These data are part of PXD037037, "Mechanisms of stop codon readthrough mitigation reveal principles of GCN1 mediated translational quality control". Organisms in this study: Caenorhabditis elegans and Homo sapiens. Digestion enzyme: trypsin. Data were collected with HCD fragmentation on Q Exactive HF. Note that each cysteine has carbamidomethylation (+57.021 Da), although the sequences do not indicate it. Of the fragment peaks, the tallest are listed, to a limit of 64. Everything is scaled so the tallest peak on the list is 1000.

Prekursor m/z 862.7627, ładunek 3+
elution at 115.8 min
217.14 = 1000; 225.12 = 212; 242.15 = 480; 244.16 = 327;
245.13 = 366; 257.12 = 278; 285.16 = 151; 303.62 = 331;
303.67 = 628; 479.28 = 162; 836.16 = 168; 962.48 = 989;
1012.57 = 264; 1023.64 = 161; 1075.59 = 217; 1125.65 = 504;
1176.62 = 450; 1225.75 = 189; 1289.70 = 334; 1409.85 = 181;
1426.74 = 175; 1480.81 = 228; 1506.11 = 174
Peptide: LQDTTFSFGYHLTLPQANMVFR
Estimated probability: 0.90
Not ruled out: none in contention
PTMs: none
Elemental formula: C119H176N30O33S
Calculated monoisotopic mass: 2585.2737 Da
Precursor mass error: -2.9 ppm
Bond coverage: 6 of 21
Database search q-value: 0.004
Order not shown by the fragments: L1-Q2, D3-Y10, P15-R22
Explained peaks: 225.12 -> b2-NH3; 242.15 -> b2; 962.48 -> y8; 1075.59 -> y9; 1176.62 -> y10; 1289.70 -> y11; 1426.74 -> y12